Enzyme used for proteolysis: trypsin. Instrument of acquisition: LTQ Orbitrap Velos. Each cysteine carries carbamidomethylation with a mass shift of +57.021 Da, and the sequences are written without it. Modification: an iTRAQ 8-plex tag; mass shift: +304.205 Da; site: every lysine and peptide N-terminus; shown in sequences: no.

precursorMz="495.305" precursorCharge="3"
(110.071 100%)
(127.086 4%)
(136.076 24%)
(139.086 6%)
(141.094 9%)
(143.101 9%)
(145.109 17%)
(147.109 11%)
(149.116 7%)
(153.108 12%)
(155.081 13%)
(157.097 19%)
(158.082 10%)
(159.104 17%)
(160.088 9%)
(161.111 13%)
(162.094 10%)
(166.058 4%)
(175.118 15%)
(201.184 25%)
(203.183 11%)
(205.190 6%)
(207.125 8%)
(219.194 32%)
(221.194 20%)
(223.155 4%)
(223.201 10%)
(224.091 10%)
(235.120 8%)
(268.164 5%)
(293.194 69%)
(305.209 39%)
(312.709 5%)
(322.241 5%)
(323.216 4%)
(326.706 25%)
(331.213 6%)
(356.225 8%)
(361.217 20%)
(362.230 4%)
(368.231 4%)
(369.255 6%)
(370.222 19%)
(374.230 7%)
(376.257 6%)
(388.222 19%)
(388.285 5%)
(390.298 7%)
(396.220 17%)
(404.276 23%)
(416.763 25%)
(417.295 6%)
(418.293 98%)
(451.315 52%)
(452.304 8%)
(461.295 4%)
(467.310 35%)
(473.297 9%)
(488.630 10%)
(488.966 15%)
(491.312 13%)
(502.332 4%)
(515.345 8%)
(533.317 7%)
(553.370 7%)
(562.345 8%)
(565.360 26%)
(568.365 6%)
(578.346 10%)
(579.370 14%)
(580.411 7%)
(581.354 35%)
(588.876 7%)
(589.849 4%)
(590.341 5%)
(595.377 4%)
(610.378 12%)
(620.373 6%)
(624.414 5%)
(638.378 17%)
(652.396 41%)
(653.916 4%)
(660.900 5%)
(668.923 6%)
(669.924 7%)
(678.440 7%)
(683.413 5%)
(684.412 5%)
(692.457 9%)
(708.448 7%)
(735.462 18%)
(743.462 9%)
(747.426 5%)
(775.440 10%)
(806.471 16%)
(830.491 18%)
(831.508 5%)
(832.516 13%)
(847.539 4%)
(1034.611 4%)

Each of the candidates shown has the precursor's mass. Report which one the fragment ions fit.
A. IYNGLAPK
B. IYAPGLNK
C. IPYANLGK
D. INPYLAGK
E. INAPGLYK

IYAPGLNK, listed as B. Matched b and y ions stand at 3 for A, 11 for B, 5 for C, 4 for D and 2 for E.

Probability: 99%
Identified fragments: [(418.29, "b1"), (451.32, "y1"), (652.40, "b3"), (305.21, "whole tag"), (581.35, "b2"), (565.36, "y2"), (416.76, "y5^2"), (136.08, "Imm-Y"), (735.46, "y4"), (806.47, "b5"), (832.52, "y5"), (678.44, "y3"), (553.37, "a2"), (390.30, "a1"), (331.21, "y3-NH3^2"), (624.41, "a3"), (268.16, "int. PGL"), (368.23, "y4^2")]